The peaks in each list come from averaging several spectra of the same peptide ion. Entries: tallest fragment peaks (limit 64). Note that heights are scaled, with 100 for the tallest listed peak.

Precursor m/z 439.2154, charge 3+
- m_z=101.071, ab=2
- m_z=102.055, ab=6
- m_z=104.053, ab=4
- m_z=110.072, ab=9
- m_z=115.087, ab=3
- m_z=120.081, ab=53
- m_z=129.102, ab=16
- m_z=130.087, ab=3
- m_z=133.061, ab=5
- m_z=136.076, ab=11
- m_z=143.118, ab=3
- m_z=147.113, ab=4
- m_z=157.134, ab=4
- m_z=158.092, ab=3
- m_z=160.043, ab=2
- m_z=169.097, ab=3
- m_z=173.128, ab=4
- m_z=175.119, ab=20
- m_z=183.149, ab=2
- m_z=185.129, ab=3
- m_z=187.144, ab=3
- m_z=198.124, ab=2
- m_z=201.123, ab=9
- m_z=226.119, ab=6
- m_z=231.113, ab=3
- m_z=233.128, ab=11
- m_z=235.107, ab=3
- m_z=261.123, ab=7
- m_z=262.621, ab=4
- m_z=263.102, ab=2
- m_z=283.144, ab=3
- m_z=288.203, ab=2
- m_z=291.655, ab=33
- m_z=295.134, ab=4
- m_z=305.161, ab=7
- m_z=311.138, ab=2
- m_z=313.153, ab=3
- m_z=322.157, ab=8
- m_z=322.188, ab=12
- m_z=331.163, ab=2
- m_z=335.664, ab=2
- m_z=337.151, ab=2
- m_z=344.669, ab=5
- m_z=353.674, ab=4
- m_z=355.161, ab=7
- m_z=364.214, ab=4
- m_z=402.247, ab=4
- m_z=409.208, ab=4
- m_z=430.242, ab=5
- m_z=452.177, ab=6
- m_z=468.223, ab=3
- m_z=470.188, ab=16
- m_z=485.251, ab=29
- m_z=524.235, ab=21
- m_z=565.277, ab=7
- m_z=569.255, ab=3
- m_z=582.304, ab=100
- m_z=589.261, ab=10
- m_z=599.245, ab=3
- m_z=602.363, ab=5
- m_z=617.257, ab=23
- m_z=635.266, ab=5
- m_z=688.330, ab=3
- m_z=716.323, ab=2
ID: EN(deam)KDFVPYFR - 99%
PTMs: deamidation on N2
Calculated mass: 1314.6245 Da
Intensity explained: 65%
Bond coverage: 5 of 9
Source protein: Phosphoenolpyruvate carboxylase (ppc, P00864)
Position in protein: 674-683
Order taken from the database: E1-F5
Fragment ions:
- m_z=101.071, ab=2, assignment=none
- m_z=102.055, ab=6, assignment=a1
- m_z=104.053, ab=4, assignment=none
- m_z=110.072, ab=9, assignment=none
- m_z=115.087, ab=3, assignment=none
- m_z=120.081, ab=53, assignment=F immonium
- m_z=129.102, ab=16, assignment=none
- m_z=130.087, ab=3, assignment=none
- m_z=133.061, ab=5, assignment=none
- m_z=136.076, ab=11, assignment=Y immonium
- m_z=143.118, ab=3, assignment=none
- m_z=147.113, ab=4, assignment=none
- m_z=157.134, ab=4, assignment=none
- m_z=158.092, ab=3, assignment=y1-NH3
- m_z=160.043, ab=2, assignment=none
- m_z=169.097, ab=3, assignment=none
- m_z=173.128, ab=4, assignment=none
- m_z=175.119, ab=20, assignment=y1
- m_z=183.149, ab=2, assignment=none
- m_z=185.129, ab=3, assignment=none
- m_z=187.144, ab=3, assignment=none
- m_z=198.124, ab=2, assignment=none
- m_z=201.123, ab=9, assignment=none
- m_z=226.119, ab=6, assignment=none
- m_z=231.113, ab=3, assignment=none
- m_z=233.128, ab=11, assignment=internal PY-CO
- m_z=235.107, ab=3, assignment=internal DF-CO
- m_z=261.123, ab=7, assignment=internal PY
- m_z=262.621, ab=4, assignment=none
- m_z=263.102, ab=2, assignment=internal DF
- m_z=283.144, ab=3, assignment=y4-NH3²⁺
- m_z=288.203, ab=2, assignment=none
- m_z=291.655, ab=33, assignment=y4²⁺
- m_z=295.134, ab=4, assignment=none
- m_z=305.161, ab=7, assignment=y2-NH3
- m_z=311.138, ab=2, assignment=internal YF
- m_z=313.153, ab=3, assignment=none
- m_z=322.157, ab=8, assignment=none
- m_z=322.188, ab=12, assignment=y2
- m_z=331.163, ab=2, assignment=none
- m_z=335.664, ab=2, assignment=none
- m_z=337.151, ab=2, assignment=none
- m_z=344.669, ab=5, assignment=none
- m_z=353.674, ab=4, assignment=none
- m_z=355.161, ab=7, assignment=b3-H2O
- m_z=364.214, ab=4, assignment=none
- m_z=402.247, ab=4, assignment=none
- m_z=409.208, ab=4, assignment=none
- m_z=430.242, ab=5, assignment=none
- m_z=452.177, ab=6, assignment=none
- m_z=468.223, ab=3, assignment=y3-NH3
- m_z=470.188, ab=16, assignment=b4-H2O
- m_z=485.251, ab=29, assignment=y3
- m_z=524.235, ab=21, assignment=none
- m_z=565.277, ab=7, assignment=y4-NH3
- m_z=569.255, ab=3, assignment=none
- m_z=582.304, ab=100, assignment=y4
- m_z=589.261, ab=10, assignment=none
- m_z=599.245, ab=3, assignment=none
- m_z=602.363, ab=5, assignment=none
- m_z=617.257, ab=23, assignment=b5-H2O
- m_z=635.266, ab=5, assignment=b5
- m_z=688.330, ab=3, assignment=none
- m_z=716.323, ab=2, assignment=b6-H2O

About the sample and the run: The sample comes from Escherichia coli. Ion dissociation was performed by HCD.